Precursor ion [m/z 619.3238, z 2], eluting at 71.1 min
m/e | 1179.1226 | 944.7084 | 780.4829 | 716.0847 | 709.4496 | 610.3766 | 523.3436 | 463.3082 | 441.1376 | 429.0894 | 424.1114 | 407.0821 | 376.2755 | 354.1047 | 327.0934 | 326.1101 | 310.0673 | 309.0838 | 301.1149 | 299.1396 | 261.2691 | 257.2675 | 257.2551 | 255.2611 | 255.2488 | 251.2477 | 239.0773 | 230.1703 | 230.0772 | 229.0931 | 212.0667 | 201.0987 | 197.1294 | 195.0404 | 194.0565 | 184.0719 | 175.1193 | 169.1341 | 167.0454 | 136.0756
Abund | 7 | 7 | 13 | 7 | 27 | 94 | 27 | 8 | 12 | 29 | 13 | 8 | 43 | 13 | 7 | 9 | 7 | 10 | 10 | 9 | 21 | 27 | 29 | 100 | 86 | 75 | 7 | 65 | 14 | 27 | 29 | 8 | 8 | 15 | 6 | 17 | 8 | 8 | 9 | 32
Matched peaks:
* 376.28 = y1 +K(+229.16)
* 523.34 = y2 +F
* 610.38 = y3 +S
* 709.45 = y4 +V
* 780.48 = y5 +A
* 229.09 = b2 +NN
* 212.07 = b2-NH3
* 326.11 = b3-NH3
* 441.14 = b4-NH3
* 201.10 = a2
* 301.11 = int(NDA)
* 230.17 = cleaved tag
Possible peptides:
- NNNDAVSFK(+229.16) - near certain
PTMs: a TMT 6/10/11-plex tag on K9
Precursor mass error: +2.3 ppm
Intensity explained: 38%
Bond coverage: 6 of 8
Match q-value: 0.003
Organism: Cyprinodon variegatus
Observed mass: 1236.633 Da
Residues whose order the peaks leave open: N3-D4

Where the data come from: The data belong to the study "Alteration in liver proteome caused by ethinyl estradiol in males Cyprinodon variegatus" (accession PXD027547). Species of origin: Cyprinodon variegatus. Sample details: run type: fraction series; material: liver; sex: male; TMT mix: 5 ethinyl estradiol 100 ng/L pools and 5 solvent control (DMSO) pools; time: 7 days exposure. The protease used was trypsin. Instrument for these spectra: LTQ Orbitrap Elite.